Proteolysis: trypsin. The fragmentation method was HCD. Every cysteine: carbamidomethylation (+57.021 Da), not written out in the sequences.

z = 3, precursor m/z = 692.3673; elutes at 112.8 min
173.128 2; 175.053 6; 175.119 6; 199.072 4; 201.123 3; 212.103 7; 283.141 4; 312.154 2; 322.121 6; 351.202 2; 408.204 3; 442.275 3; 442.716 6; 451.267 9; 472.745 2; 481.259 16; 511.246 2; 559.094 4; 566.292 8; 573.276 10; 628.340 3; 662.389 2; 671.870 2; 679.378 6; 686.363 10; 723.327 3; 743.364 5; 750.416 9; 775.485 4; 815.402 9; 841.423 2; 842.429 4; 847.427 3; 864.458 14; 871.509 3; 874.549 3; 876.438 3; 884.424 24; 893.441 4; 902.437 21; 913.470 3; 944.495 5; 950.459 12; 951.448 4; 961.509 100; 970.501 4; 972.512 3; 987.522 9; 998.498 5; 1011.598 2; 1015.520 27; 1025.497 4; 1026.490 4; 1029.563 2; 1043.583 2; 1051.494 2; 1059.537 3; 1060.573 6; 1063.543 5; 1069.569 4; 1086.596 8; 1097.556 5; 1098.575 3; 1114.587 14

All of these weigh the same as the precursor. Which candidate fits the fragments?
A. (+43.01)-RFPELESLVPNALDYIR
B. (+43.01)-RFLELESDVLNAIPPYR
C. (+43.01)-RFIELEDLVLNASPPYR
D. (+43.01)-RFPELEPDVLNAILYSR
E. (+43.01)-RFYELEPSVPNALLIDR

(+43.01)-RFPELESLVPNALDYIR, labeled A.

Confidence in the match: very strong
Marked peaks:
175.119 → y1
451.267 → y3
566.292 → y4
679.378 → y5
750.416 → y6
864.458 → y7
961.509 → y8
481.259 → y8²⁺
1060.573 → y9
573.276 → b4
686.363 → b5
815.402 → b6
408.204 → b6²⁺
902.437 → b7
1015.520 → b8
1114.587 → b9
847.427 → y7-NH3
472.745 → y8-NH3²⁺
884.424 → b7-H2O
442.716 → b7-H2O²⁺
998.498 → b8-NH3
1097.556 → b9-NH3
987.522 → a8
1086.596 → a9
173.128 → internal-SL-CO
201.123 → internal-SL
212.103 → internal-PN
283.141 → internal-PNA